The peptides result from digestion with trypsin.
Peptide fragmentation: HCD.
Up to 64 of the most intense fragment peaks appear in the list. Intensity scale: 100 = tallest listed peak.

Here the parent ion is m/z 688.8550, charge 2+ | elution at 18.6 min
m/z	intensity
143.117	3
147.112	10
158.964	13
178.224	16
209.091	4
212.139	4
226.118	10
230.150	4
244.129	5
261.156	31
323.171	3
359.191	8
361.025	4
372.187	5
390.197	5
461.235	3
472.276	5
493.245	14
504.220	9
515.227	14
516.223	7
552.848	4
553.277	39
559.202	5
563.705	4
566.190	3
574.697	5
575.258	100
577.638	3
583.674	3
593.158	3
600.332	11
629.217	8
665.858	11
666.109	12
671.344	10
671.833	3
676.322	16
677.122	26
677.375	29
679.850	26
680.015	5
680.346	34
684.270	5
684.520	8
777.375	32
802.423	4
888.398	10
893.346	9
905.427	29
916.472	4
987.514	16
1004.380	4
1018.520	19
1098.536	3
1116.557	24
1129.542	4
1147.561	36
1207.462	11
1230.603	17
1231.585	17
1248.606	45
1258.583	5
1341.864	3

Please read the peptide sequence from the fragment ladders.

The uncharged mass of the precursor at m/z 688.8550 (2+) is 1375.695 Da.

Starting from water plus a proton (19.018), the y series reads from the C-terminus:
y1 147.112: +128.094 = K
y2 261.156: +114.044 = N
y3 390.197: +129.041 = E
y4 461.235: +71.038 = A
y6 676.322: +215.087 = possibly N + T, or Q + S
y7 777.375: +101.053 = T
y8 905.427: +128.052 = Q
y9 1018.520: +113.093 = L/I
y10 1147.561: +129.041 = E
y11 1248.606: +101.045 = T
Subtracting the last y ion from MH+: 128.10 = K

Start at 1.007 (a proton) and follow the b series from the N-terminus:
b2 230.150: +229.143 = possibly K + T
b3 359.191: +129.041 = E
b4 472.276: +113.085 = L/I
b5 600.332: +128.056 = Q
b7 802.423: +202.091 = possibly A + M, or T + T
b8 916.472: +114.049 = N
b9 987.514: +71.042 = A
b10 1116.557: +129.043 = E
b11 1230.603: +114.046 = N
Delta mass, final b ion to full peptide (MH+ minus water): 128.09 = K

Given the precursor mass, the b ion at 802.423 and the y ion at 676.322 break bonds that are 101.03 apart: T

The peptide in the match is KTELQTTNAENK, at 1375.694 Da by calculation. These steps cannot tell L from I.

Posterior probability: 99%
Peaks accounted for:
* 147.112 = y1
* 212.139 = b2-H2O
* 230.150 = b2
* 244.129 = y2-NH3
* 261.156 = y2
* 359.191 = b3
* 372.187 = y3-H2O
* 390.197 = y3
* 461.235 = y4
* 472.276 = b4
* 600.332 = b5
* 676.322 = y6
* 679.850 = p-H2O++
* 680.346 = p-NH3++
* 777.375 = y7
* 802.423 = b7
* 888.398 = y8-NH3
* 905.427 = y8
* 916.472 = b8
* 987.514 = b9
* 1018.520 = y9
* 1098.536 = b10-H2O
* 1116.557 = b10
* 1129.542 = y10-H2O
* 1147.561 = y10
* 1230.603 = b11
* 1231.585 = y11-NH3
* 1248.606 = y11